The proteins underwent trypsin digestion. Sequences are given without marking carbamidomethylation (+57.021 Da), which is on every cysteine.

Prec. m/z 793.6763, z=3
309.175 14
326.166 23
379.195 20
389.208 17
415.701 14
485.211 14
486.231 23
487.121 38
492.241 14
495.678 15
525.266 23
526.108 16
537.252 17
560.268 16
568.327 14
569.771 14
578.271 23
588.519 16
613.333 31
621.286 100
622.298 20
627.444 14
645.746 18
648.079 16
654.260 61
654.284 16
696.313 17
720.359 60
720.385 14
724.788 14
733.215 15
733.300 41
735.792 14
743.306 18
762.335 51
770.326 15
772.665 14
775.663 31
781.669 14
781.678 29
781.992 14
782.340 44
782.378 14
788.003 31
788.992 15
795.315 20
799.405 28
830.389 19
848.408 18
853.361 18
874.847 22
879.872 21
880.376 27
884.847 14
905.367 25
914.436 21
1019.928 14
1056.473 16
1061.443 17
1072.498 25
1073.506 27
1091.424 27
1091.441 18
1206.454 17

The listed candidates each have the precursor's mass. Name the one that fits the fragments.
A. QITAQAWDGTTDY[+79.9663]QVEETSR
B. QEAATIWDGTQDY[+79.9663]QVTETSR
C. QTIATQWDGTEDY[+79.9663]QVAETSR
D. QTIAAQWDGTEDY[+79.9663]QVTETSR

Chosen: A (QITAQAWDGTTDY[+79.9663]QVEETSR). Matching b and y ions: 12 for A, 3 for B, 1 for C and 7 for D.

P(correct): 99%
Peak assignments: b3-17 326.17 | y7-18^2 415.70 | internal-DY[+79.9663]Q 487.12 | y4 492.24 | b5-17 525.27 | b6 613.33 | y5 621.29 | y10-17^2 645.75 | y10^2 654.26 | y6 720.36 | y12-17^2 724.79 | y12^2 733.30 | b7-17 782.38 | p-17^3 788.00 | b7 799.41 | y7-18 830.39 | y7 848.41 | y14-18^2 874.85 | b8 914.44 | b10 1072.50 | b10 iso1 1073.51 | y8 1091.44 | y9 1206.45